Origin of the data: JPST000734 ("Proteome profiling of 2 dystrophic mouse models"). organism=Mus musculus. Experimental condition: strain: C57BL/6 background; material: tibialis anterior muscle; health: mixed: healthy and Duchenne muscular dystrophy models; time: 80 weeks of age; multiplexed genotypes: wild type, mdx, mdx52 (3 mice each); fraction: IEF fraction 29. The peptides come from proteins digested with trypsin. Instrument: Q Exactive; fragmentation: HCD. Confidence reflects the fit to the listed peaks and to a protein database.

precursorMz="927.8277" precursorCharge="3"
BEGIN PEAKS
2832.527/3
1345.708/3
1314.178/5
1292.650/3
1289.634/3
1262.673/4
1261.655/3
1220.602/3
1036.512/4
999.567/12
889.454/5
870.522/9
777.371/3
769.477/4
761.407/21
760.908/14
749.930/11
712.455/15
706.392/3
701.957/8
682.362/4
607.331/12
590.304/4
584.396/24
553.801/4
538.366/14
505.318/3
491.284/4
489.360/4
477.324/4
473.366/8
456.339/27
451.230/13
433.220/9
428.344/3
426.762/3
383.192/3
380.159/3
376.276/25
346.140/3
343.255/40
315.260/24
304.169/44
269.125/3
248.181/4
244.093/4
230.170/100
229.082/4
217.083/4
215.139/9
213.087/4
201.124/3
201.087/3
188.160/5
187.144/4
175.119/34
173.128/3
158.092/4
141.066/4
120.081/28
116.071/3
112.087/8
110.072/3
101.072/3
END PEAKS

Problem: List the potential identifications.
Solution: [+229.1629]-ILQQGTEFDTLAETVLADRFER
Confidence: firm

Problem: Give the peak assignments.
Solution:
m/z 175.12: y1
m/z 451.23: y3
m/z 607.33: y4
m/z 304.17: y4^2+
m/z 553.80: y9^2+
m/z 760.91: y13^2+
m/z 343.26: b1
m/z 456.34: b2
m/z 584.40: b3
m/z 712.46: b4
m/z 769.48: b5
m/z 870.52: b6
m/z 999.57: b7
m/z 1261.66: b9
m/z 158.09: y1-NH3
m/z 433.22: y3-H2O
m/z 590.30: y4-NH3
m/z 889.45: y7-NH3
m/z 315.26: a1
m/z 428.34: a2
m/z 173.13: internal TV-CO
m/z 187.14: internal TL-CO
m/z 201.09: internal AE
m/z 201.12: internal TV
m/z 215.14: internal TL
m/z 217.08: internal DT
m/z 101.07: immonium Q
m/z 112.09: immonium R-NH3
m/z 120.08: immonium F
m/z 230.17: whole tag
m/z 761.41: y13^2+ iso1

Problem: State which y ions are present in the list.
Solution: y1, y3, y4, y9 and y13.